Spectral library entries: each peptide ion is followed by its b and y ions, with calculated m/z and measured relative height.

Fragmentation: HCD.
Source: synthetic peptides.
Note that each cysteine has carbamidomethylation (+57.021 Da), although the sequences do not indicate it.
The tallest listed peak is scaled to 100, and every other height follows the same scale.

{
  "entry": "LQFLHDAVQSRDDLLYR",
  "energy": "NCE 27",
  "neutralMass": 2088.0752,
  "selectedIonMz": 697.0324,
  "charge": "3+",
  "data": [[924.4736,100.0,"y15^2+"],[794.4043,67.0,"y6"],[242.1499,54.0,"b2"],[850.9394,43.0,"y14^2+"],[725.8679,33.0,"y12^2+"],[389.2183,25.0,"b3"],[668.3544,24.0,"y11^2+"],[175.1190,11.0,"y1"],[564.3504,10.0,"y4"],[763.3734,5.0,"b13^2+"],[502.3024,4.0,"b4"],[639.3613,4.0,"b5"],[876.4574,4.0,"b15^2+"],[988.5029,4.0,"y16^2+"],[583.3016,3.0,"y9^2+"],[632.8359,3.0,"y10^2+"],[754.3882,3.0,"b6"],[957.9891,3.0,"b16^2+"],[519.2723,2.0,"y8^2+"],[679.3774,2.0,"y5"],[705.8599,2.0,"b12^2+"],[819.9153,2.0,"b14^2+"],[338.1823,1.0,"y2"]]
}

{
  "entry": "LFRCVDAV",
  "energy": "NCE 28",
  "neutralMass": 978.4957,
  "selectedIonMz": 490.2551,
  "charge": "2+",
  "data": [[791.3868,100.0,"b6"],[862.4240,78.0,"b7"],[118.0863,41.0,"y1"],[396.1971,29.0,"b6^2+"],[189.1234,24.0,"y2"],[676.3599,19.0,"b5"],[719.3505,17.0,"y6"],[866.4189,16.0,"y7"],[431.7156,7.0,"b7^2+"],[577.2915,7.0,"b4"],[261.1598,4.0,"b2"],[417.2609,4.0,"b3"],[304.1503,2.0,"y3"],[338.6836,1.0,"b5^2+"]]
}

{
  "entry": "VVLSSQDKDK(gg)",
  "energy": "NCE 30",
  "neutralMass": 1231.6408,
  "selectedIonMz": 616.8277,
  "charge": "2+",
  "data": [[921.4272,100.0,"y7"],[1034.5112,94.0,"y8"],[199.1441,84.0,"b2"],[834.3952,37.0,"y6"],[517.7593,26.0,"y8^2+"],[619.3046,20.0,"y4"],[312.2282,17.0,"b3"],[261.1557,14.0,"y1"],[747.3632,14.0,"y5"],[567.2935,11.0,"y9^2+"],[504.2776,10.0,"y3"],[417.7012,8.0,"y6^2+"],[972.4996,6.0,"b9"],[461.2173,5.0,"y7^2+"],[376.1827,4.0,"y2"]]
}

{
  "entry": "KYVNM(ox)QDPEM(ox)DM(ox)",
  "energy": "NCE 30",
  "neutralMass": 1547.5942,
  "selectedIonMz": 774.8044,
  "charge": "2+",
  "data": [[895.3978,100.0,"b7"],[654.2109,82.0,"y5"],[281.0802,76.0,"y2"],[166.0532,54.0,"y1"],[428.1156,43.0,"y3"],[1121.4932,28.0,"b9"],[391.2340,25.0,"b3"],[780.3709,17.0,"b6"],[769.2379,16.0,"y6"],[1268.5286,15.0,"b10"],[692.2814,10.0,"b11^2+"],[652.3123,7.0,"b5"],[292.1656,6.0,"b2"],[1158.3748,6.0,"y9"],[505.2769,5.0,"b4"],[1383.5555,5.0,"b11"],[561.2502,4.0,"b9^2+"],[448.2025,3.0,"b7^2+"],[557.1582,3.0,"y4"],[897.2964,3.0,"y7"],[1044.3319,3.0,"y8"],[496.7289,2.0,"b8^2+"],[634.7679,2.0,"b10^2+"],[992.4506,2.0,"b8"],[1257.4432,1.0,"y10"]]
}

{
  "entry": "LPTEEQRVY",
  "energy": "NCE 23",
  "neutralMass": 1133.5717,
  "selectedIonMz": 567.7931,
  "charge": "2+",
  "data": [[511.2511,100.0,"y8^2+"],[477.2562,21.0,"b8^2+"],[924.4421,21.0,"y7"],[211.1441,9.0,"b2"],[694.3519,9.0,"y5"],[823.3945,8.0,"y6"],[462.7247,7.0,"y7^2+"],[565.3093,7.0,"y4"],[1021.4949,7.0,"y8"],[182.0812,4.0,"y1"],[427.7220,4.0,"b7^2+"],[570.2770,4.0,"b5"],[312.1918,3.0,"b3"],[437.2507,3.0,"y3"],[441.2344,3.0,"b4"],[953.5051,2.0,"b8"],[281.1496,1.0,"y2"],[854.4366,1.0,"b7"]]
}

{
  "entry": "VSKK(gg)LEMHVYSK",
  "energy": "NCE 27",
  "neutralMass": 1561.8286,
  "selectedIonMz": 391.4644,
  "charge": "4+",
  "data": [[488.5940,100.0,"y11^3+"],[382.6916,16.0,"y6^2+"],[397.2082,16.0,"y3"],[496.2766,16.0,"y4"],[459.5833,13.0,"y10^3+"],[624.8239,13.0,"y9^2+"],[147.1128,10.0,"y1"],[534.2869,9.0,"b8^2+"],[234.1448,8.0,"y2"],[317.1714,8.0,"y5^2+"],[633.3355,8.0,"y5"],[503.7549,6.0,"y8^2+"],[764.3760,4.0,"y6"],[893.4186,4.0,"y7"],[187.1077,3.0,"b2"],[447.2129,3.0,"y7^2+"],[199.1077,2.0,"y3^2+"],[248.6419,2.0,"y4^2+"],[1006.5026,2.0,"y8"]]
}

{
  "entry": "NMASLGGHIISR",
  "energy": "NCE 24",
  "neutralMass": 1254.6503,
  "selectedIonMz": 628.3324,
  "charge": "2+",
  "data": [[739.4210,100.0,"y7"],[939.5370,85.0,"y9"],[1010.5742,70.0,"y10"],[246.0907,66.0,"b2"],[505.7907,64.0,"y10^2+"],[317.1278,44.0,"b3"],[852.5050,37.0,"y8"],[682.3995,23.0,"y6"],[571.3110,22.0,"y11^2+"],[404.1598,21.0,"b4"],[262.1510,18.0,"y2"],[375.2350,16.0,"y3"],[470.2722,14.0,"y9^2+"],[994.5139,13.0,"b10"],[488.3191,10.0,"y4"],[625.3780,10.0,"y5"],[881.4298,10.0,"b9"],[517.2439,8.0,"b5"],[768.3458,8.0,"b8"],[426.7561,7.0,"y8^2+"],[175.1190,4.0,"y1"],[574.2654,3.0,"b6"],[1081.5459,2.0,"b11"],[370.2141,1.0,"y7^2+"],[631.2868,1.0,"b7"]]
}

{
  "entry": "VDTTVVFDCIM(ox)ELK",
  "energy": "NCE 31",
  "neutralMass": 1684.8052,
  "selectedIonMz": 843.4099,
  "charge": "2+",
  "data": [[1071.4850,100.0,"y8"],[1170.5533,96.6,"y9"],[215.1026,42.0,"b2"],[417.1980,37.5,"b4"],[516.2664,34.1,"b5"],[924.4165,34.1,"y7"],[536.2748,25.0,"y4"],[809.3896,23.9,"y6"],[316.1503,21.6,"b3"],[1269.6217,18.2,"y10"],[260.1969,14.8,"y2"],[147.1128,13.6,"y1"],[649.3589,8.0,"y5"],[1370.6694,6.8,"y11"],[615.3348,5.7,"b6"]]
}

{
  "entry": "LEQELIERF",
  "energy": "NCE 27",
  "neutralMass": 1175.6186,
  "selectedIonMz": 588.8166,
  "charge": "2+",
  "data": [[934.4993,100.0,"y7"],[564.3140,64.0,"y4"],[806.4407,62.0,"y6"],[677.3981,53.0,"y5"],[243.1339,51.0,"b2"],[451.2299,51.0,"y3"],[467.7533,24.0,"y7^2+"],[371.1925,23.0,"b3"],[1063.5419,20.0,"y8"],[500.2351,18.0,"b4"],[322.1874,15.0,"y2"],[613.3192,12.0,"b5"],[506.2771,9.0,"b8^2+"],[166.0863,5.0,"y1"],[532.2745,4.0,"y8^2+"],[339.2027,3.0,"y5^2+"],[726.4033,3.0,"b6"],[1011.5469,2.0,"b8"],[855.4458,1.0,"b7"]]
}

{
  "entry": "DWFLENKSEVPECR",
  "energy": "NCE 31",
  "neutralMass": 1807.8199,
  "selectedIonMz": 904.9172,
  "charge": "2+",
  "data": [[561.2449,100.0,"y4"],[302.1135,71.4,"b2"],[876.3880,71.4,"y7"],[449.1819,57.1,"b3"],[1118.5259,40.0,"y9"],[1247.5685,34.3,"y10"],[1248.5895,31.4,"b10"],[335.1496,28.6,"y2"],[660.3134,25.7,"y5"],[754.3641,25.7,"y12^2+"],[1004.4830,22.9,"y8"],[847.4037,20.0,"y13^2+"],[680.8299,17.1,"y11^2+"],[789.3560,17.1,"y6"],[1360.6526,17.1,"y11"],[175.1190,8.6,"y1"],[691.3086,8.6,"b5"],[624.2879,5.7,"y10^2+"],[1020.4785,5.7,"b8"],[1149.5211,5.7,"b9"],[1507.7209,5.7,"y12"],[464.1922,2.9,"y3"],[624.7984,2.9,"b10^2+"]]
}

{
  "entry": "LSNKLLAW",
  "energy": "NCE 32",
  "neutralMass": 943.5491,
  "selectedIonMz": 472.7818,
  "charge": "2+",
  "data": [[205.0972,100.0,"y1"],[556.3453,52.0,"b5"],[276.1343,40.0,"y2"],[443.2613,39.0,"b4"],[831.4723,25.0,"y7"],[740.4665,23.0,"b7"],[669.4294,21.0,"b6"],[201.1234,18.0,"b2"],[744.4403,17.0,"y6"],[630.3973,9.0,"y5"],[315.1663,4.0,"b3"],[389.2183,3.0,"y3"]]
}

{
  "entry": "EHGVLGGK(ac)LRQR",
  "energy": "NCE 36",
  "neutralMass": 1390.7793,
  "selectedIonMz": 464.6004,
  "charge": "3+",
  "data": [[563.3462,100.0,"y10^2+"],[485.3012,28.0,"y8^2+"],[175.1190,22.0,"y1"],[428.7592,18.0,"y7^2+"],[267.1088,16.0,"b2"],[534.8354,14.0,"y9^2+"],[324.1302,8.0,"b3"],[303.1775,6.0,"y2"],[969.5952,5.0,"y8"],[400.2485,3.0,"y6^2+"],[856.5112,3.0,"y7"]]
}

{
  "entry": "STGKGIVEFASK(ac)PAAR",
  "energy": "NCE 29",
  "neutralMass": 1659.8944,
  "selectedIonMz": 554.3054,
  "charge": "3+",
  "data": [[414.2459,100.0,"y4"],[671.3835,67.0,"y6"],[772.4199,39.0,"b8"],[742.4206,32.0,"y7"],[584.3515,23.0,"y5"],[889.4890,18.0,"y8"],[643.3774,13.0,"b7"],[919.4883,13.0,"b9"],[544.3090,11.0,"b6"],[207.6266,10.0,"y4^2+"],[990.5255,9.0,"b10"],[175.1190,6.0,"y1"],[336.1954,6.0,"y6^2+"],[371.7140,6.0,"y7^2+"],[445.2481,6.0,"y8^2+"],[386.7136,5.0,"b8^2+"],[292.6794,4.0,"y5^2+"],[1018.5316,4.0,"y9"],[1077.5575,4.0,"b11"],[189.0870,3.0,"b2"],[317.1932,3.0,"y3"],[460.2478,3.0,"b9^2+"],[246.1561,2.0,"y2"],[431.2249,2.0,"b5"],[736.9146,2.0,"y14^2+"]]
}

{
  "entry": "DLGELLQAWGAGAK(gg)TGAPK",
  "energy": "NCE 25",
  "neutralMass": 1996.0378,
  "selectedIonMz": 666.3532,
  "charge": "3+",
  "data": [[884.9706,100.0,"y17^2+"],[735.3966,49.0,"y14^2+"],[791.9387,40.0,"y15^2+"],[229.1183,32.0,"b2"],[678.8546,27.0,"y13^2+"],[971.5269,20.0,"y10"],[415.1823,19.0,"b4"],[614.8253,14.0,"y12^2+"],[579.3067,12.0,"y11^2+"],[843.4683,12.0,"y8"],[856.4600,12.0,"y16^2+"],[528.2664,11.0,"b5"],[1157.6062,11.0,"y11"],[244.1656,10.0,"y2"],[286.1397,10.0,"b3"],[1228.6433,8.0,"y12"],[486.2671,7.0,"y10^2+"],[641.3505,6.0,"b6"],[914.5054,6.0,"y9"],[473.2718,5.0,"y5"],[422.2378,4.0,"y8^2+"],[715.4097,4.0,"y6"],[372.2242,3.0,"y4"],[457.7563,3.0,"y9^2+"],[769.4091,3.0,"b7"],[840.4462,3.0,"b8"],[786.4468,2.0,"y7"],[877.4470,2.0,"b17^2+"],[1356.7019,2.0,"y13"],[315.2027,1.0,"y3"],[1026.5255,1.0,"b9"]]
}